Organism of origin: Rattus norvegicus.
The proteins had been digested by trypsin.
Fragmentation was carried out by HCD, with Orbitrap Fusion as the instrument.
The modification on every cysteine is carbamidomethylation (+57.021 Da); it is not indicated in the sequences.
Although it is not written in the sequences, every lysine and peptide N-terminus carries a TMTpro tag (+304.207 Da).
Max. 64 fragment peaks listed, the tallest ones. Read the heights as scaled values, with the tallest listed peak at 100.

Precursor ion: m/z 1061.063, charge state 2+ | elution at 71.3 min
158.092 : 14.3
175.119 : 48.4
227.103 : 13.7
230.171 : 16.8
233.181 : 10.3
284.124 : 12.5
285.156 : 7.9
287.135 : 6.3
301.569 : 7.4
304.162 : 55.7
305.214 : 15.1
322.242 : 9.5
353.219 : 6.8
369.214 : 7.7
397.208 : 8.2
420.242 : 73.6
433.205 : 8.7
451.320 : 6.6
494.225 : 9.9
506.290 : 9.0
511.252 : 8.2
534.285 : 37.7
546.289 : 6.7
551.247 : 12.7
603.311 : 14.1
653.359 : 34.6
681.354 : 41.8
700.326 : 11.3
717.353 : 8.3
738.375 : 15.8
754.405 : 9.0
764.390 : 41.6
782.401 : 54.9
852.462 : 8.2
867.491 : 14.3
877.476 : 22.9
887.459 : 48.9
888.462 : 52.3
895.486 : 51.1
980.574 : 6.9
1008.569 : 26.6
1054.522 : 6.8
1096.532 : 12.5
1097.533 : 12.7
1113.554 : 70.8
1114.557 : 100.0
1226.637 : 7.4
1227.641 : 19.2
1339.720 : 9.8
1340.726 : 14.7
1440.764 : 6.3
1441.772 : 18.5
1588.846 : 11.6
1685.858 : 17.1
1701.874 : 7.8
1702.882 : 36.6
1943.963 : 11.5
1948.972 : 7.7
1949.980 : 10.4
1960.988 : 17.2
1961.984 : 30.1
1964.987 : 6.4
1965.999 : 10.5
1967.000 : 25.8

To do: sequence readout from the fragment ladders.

The neutral mass calculated from the precursor m/z 1061.063 and charge 2+ is 2120.111 Da.

y series, read from the C-terminus, beginning at water plus a proton (19.018):
y1 175.119: +156.101 = R
y2 304.162: +129.043 = E
y3 433.205: +129.043 = E
y4 546.289: +113.084 = L/I
y5 603.311: +57.022 = G
y6 717.353: +114.042 = N
y8 887.459: +170.106 = possibly A + V, or G + L/I
y10 1113.554: +226.095 = possibly E + P
y11 1226.637: +113.083 = L/I
y12 1339.720: +113.083 = L/I
y13 1440.764: +101.044 = T
y15 1701.874: +261.110 = possibly F + N
The last y ion falls 419.24 short of MH+, which corresponds to D with the terminal +304.21

b series, N-terminal end first, starting from the mass of a proton (1.007):
b1 420.242: +419.235 = D with the terminal +304.21
b2 534.285: +114.043 = N
b3 681.354: +147.069 = F
b4 782.401: +101.047 = T
b5 895.486: +113.085 = L/I
b6 1008.569: +113.083 = L/I

That gives DNFTLL{226.095}{170.106}NGLEER; these steps do not settle the rest. L stands for leucine or isoleucine, which have the same mass.

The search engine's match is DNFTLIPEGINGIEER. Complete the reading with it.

226.095 = PE (calculated 226.095)
170.106 = GI (calculated 170.106)
Calculated mass 2120.107 Da; observed 2120.111 Da.

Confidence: 99%
Ion assignments:
158.09	y1-NH3
175.12	y1
227.10	internal PE
284.12	internal PEG
285.16	internal GIN
287.14	y2-NH3
304.16	y2
305.21	cleaved tag
397.21	internal IPEG
420.24	b1
433.21	y3
506.29	a2
511.25	internal PEGIN
534.29	b2
546.29	y4
603.31	y5
653.36	a3
681.35	b3
700.33	y6-NH3
717.35	y6
754.41	a4
764.39	b4-H2O
782.40	b4
867.49	a5
877.48	b5-H2O
887.46	y8
888.46	y8 isotope
895.49	b5
980.57	a6
1008.57	b6
1096.53	y10-NH3
1097.53	y10-NH3 isotope
1113.55	y10
1226.64	y11
1339.72	y12
1340.73	y12 isotope
1440.76	y13
1701.87	y15